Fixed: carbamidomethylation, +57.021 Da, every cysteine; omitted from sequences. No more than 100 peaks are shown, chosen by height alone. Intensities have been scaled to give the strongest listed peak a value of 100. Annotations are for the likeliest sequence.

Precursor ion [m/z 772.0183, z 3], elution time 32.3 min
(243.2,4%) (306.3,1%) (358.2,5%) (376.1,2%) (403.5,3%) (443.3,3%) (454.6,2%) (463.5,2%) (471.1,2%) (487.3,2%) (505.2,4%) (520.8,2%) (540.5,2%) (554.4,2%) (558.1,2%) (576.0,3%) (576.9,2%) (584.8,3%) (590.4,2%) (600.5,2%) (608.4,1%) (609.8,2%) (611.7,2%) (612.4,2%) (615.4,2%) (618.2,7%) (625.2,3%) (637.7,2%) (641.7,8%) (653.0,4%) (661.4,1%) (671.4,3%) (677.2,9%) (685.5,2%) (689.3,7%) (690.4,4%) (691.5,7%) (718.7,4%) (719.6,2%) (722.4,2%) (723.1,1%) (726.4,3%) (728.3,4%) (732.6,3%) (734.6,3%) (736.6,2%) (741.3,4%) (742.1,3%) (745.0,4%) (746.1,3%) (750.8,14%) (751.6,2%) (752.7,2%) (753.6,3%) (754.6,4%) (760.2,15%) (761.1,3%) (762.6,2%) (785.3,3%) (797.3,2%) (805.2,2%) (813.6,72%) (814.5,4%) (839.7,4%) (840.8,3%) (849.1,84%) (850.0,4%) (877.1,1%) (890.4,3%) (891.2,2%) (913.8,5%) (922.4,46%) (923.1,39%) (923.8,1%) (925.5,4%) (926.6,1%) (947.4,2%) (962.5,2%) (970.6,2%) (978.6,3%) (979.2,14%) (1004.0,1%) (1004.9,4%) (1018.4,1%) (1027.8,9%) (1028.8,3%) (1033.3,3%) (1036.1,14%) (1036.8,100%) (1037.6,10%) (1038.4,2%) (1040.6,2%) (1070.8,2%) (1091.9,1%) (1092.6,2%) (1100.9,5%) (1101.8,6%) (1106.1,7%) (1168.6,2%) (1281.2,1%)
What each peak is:
- 726.4: y7
- 925.5: y9 +QA
- 584.8: y11^2 +QD
- 641.7: y12^2 +L
- 677.2: y13^2 +A
- 741.3: y14^2 +Q(deam)
- 813.6: y16^2 +GS
- 849.1: y17^2 +A
- 922.4: y18^2 +M(ox)
- 979.2: y19^2 +L
- 1036.8: y20^2 +D
- 1100.9: y21^2 +E
- 243.2: b2 +IE
- 358.2: b3 +D
- 471.1: b4 +L
- 618.2: b5 +M(ox)
- 689.3: b6 +A
- 1033.3: b10
- 750.8: b14-18^2 or b14-17^2
- 1027.8: y20-18^2 or y20-17^2
- 690.4: b6 iso1
- 926.6: y9 iso1
First choice: IEDLM(ox)AGSQ(deam)ALQDQADAHGGNR - 95%
Elemental formula: C92H148N30O38S
Monoisotopic mass: 2313.0292 Da
Precursor error: +1.7 ppm
Share of listed intensity explained: 60%
Bonds covered: 12 of 21
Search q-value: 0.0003
Order not shown by the fragments: G7-S8, Q12-D13, Q14-A15, D16-R22

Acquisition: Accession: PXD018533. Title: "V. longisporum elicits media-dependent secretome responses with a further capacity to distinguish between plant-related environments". Sampled organism(s): Verticillium longisporum. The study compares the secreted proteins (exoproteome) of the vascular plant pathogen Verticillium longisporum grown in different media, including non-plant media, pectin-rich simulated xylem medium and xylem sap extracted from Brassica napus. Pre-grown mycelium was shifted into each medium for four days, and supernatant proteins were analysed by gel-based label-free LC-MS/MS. Conditions of this sample: strain: Vl43; material: culture supernatant (exoproteome); medium: simulated xylem medium; time: 4 days in test medium after 4 days pre-culture. The protease here was trypsin. The instrument was LTQ Orbitrap Velos, and the fragmentation method was CID. Fragment tolerance: 0.5 m/z.